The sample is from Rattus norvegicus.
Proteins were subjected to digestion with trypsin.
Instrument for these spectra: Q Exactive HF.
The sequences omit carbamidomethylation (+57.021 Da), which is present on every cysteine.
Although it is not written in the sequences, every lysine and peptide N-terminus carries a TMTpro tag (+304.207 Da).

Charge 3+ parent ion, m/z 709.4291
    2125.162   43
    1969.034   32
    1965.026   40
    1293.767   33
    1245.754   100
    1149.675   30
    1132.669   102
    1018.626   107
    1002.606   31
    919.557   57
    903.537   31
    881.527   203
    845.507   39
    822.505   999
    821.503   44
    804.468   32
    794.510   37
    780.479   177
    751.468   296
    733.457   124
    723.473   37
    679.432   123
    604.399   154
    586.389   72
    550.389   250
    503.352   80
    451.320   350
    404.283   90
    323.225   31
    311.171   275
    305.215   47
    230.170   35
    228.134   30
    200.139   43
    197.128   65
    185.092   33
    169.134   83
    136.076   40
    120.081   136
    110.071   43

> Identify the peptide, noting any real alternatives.
VVTFAPVNITTEVK
Match confidence: 99%

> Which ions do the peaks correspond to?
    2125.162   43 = ?
    1969.034   32 = ?
    1965.026   40 = ?
    1293.767   33 = ?
    1245.754   100 = b9
    1149.675   30 = ?
    1132.669   102 = b8
    1018.626   107 = b7
    1002.606   31 = ?
    919.557   57 = b6
    903.537   31 = ?
    881.527   203 = y5
    845.507   39 = ?
    822.505   999 = b5
    821.503   44 = ?
    804.468   32 = ?
    794.510   37 = a5
    780.479   177 = y4
    751.468   296 = b4
    733.457   124 = b4-H2O
    723.473   37 = a4
    679.432   123 = y3
    604.399   154 = b3
    586.389   72 = b3-H2O
    550.389   250 = y2
    503.352   80 = b2
    451.320   350 = y1
    404.283   90 = b1
    323.225   31 = ?
    311.171   275 = internal PVN
    305.215   47 = cleaved tag
    230.170   35 = ?
    228.134   30 = internal NI
    200.139   43 = internal NI-CO
    197.128   65 = internal PV
    185.092   33 = ?
    169.134   83 = internal PV-CO
    136.076   40 = ?
    120.081   136 = immonium F
    110.071   43 = ?

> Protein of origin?
Elongation factor 1-alpha 2 (Eef1a2, P62632), residues 277 to 290 (shared; other genes: 1).

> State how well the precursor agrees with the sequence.
From the calculated m/z, 709.4287, an error of +0.5 ppm follows.

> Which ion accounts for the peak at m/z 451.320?
Identity of m/z 451.320: y1 - the last residue (K), charge 1+.